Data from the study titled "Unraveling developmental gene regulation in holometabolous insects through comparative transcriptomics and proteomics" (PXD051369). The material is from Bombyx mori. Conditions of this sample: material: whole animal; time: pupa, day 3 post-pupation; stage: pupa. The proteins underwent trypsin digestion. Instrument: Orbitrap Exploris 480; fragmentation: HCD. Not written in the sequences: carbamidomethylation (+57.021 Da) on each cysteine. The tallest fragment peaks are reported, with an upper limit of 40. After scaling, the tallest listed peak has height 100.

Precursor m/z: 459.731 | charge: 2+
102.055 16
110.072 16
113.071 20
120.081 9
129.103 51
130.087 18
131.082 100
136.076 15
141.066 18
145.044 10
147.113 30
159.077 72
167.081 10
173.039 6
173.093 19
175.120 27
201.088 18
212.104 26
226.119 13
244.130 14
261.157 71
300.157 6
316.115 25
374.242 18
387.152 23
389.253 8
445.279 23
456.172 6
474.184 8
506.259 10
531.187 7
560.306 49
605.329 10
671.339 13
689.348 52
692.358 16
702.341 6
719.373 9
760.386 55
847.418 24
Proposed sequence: ASAEDAINK
Confidence: high, 99%
Modified residues: none
Annotated peaks: 102.055: imm E | 129.103: y1-H2O | 130.087: y1-NH3 | 131.082: a2 | 141.066: b2-H2O | 147.113: y1 | 159.077: b2 | 173.093: AE-CO internal | 201.088: AE internal | 212.104: b3-H2O | 244.130: y2-NH3 | 261.157: y2 | 300.157: DAI internal | 316.115: AED internal | 374.242: y3 | 387.152: AEDA internal | 445.279: y4 | 456.172: b5-H2O | 474.184: b5 | 560.306: y5 | 671.339: y6-H2O | 689.348: y6 | 760.386: y7 | 847.418: y8